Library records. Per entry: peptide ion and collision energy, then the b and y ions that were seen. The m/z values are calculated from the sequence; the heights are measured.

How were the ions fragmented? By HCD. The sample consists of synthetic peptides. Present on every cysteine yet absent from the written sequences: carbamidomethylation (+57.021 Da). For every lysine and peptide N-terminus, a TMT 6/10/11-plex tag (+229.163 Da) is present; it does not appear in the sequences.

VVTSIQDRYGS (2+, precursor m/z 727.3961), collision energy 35
106.050 20 y1+
326.135 50 y3+
329.239 999 b1+
428.307 529 b2+
482.236 819 y4+
529.355 270 b3+
564.832 480 b8++
597.263 70 y5+
616.387 440 b4+
646.364 80 b9++
674.875 190 b10++
725.321 70 y6+
729.471 370 b5+
838.405 60 y7+
857.529 170 b6+
925.437 170 y8+
972.556 310 b7+
1026.485 360 y9+
1125.553 599 y10+

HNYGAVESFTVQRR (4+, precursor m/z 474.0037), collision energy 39
175.119 759 y1+
184.118 180 b1++
241.140 549 b2++
322.671 140 b3++
331.220 60 y2+
351.182 440 b4++
367.229 999 b1+
386.701 60 b5++
403.735 50 y6++
447.251 509 y7++
459.279 100 y3+
481.272 699 b2+
511.773 480 y8++
561.307 340 y9++
596.825 240 y10++
625.336 549 y11++
701.357 120 b4+
706.868 60 y12++
772.394 110 b5+

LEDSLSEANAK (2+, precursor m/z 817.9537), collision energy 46
343.254 360 b1+
376.276 350 y1+
447.313 200 y2+
472.297 300 b2+
561.356 150 y3+
587.324 999 b3+
632.393 130 y4+
674.356 460 b4+
761.435 70 y5+
787.440 160 b5+
848.468 60 y6+
874.472 150 b6+
961.552 30 y7+
1003.515 90 b7+
1074.552 30 b8+
1188.595 30 b9+

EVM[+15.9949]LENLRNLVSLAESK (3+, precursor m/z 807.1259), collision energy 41
359.213 999 b1+
376.276 410 y1+
458.281 450 b2+
463.308 689 y2+
592.350 360 y3+
605.317 140 b3+
663.387 549 y4+
673.404 50 y10++
718.401 80 b4+
729.403 30 b10++
729.946 70 y11++
776.472 240 y5+
778.937 60 b11++
786.967 220 y12++
847.443 110 b5+
851.488 80 y13++
863.504 500 y6+
878.995 250 b13++
908.031 140 y14++
914.514 80 b14++
961.486 90 b6+
962.572 190 y7+
1075.656 80 y8+
1189.699 100 y9+

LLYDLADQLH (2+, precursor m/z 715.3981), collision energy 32
156.077 999 y1+
269.161 210 y2+
343.254 90 b1+
397.219 60 y3+
456.338 100 b2+
512.246 40 y4+
583.283 20 y5+
619.402 60 b3+
696.367 50 y6+
734.429 340 b4+
847.513 160 b5+
918.550 130 b6+
974.458 10 y8+
1033.577 270 b7+
1087.542 20 y9+
1161.635 300 b8+
1274.719 190 b9+

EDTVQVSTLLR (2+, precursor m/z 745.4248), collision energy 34
175.119 929 y1+
288.203 90 y2+
359.213 390 b1+
401.287 80 y3+
474.240 999 b2+
502.335 70 y4+
575.287 340 b3+
589.367 140 y5+
674.356 390 b4+
688.435 110 y6+
802.414 619 b5+
816.494 150 y7+
901.483 260 b6+
915.562 120 y8+
988.515 110 b7+
1016.610 440 y9+
1089.562 110 b8+
1131.637 170 y10+
1202.647 80 b9+
1315.731 80 b10+

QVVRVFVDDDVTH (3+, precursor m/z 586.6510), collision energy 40
120.081 100 immonium F
129.066 10 y2++
156.077 909 y1+
257.124 190 y2+
356.193 10 y3+
356.737 50 b4++
358.229 100 b1+
406.271 20 b5++
457.297 120 b2+
479.805 50 b6++
529.340 40 b7++
556.366 60 b3+
586.853 599 b8++
644.367 290 b9++
701.880 999 b10++
751.414 40 b11++
1402.753 40 b10+

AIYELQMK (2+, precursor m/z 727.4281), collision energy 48
301.207 999 b1+
376.276 170 y1+
414.291 420 b2+
507.316 100 y2+
577.355 170 b3+
635.375 40 y3+
706.397 200 b4+
748.459 20 y4+
819.481 30 b5+
947.540 10 b6+

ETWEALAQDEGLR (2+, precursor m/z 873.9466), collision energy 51
175.119 969 y1+
288.203 70 y2+
345.224 430 y3+
359.213 999 b1+
460.260 569 b2+
474.267 400 y4+
589.294 40 y5+
646.340 320 b3+
775.382 599 b4+
788.390 20 y7+
846.419 270 b5+
959.504 40 b6+
972.511 30 y9+

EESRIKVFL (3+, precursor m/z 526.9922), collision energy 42
132.102 141 y1+
279.170 338 y2+
359.213 647 b1+
366.198 408 b4++
422.740 42 b5++
488.255 999 b2+
502.845 28 y6++
546.361 872 y7++
575.287 239 b3+
601.369 70 b6++
610.882 253 y8++
731.389 56 b4+
735.497 239 y4+
844.473 239 b5+
848.581 127 y5+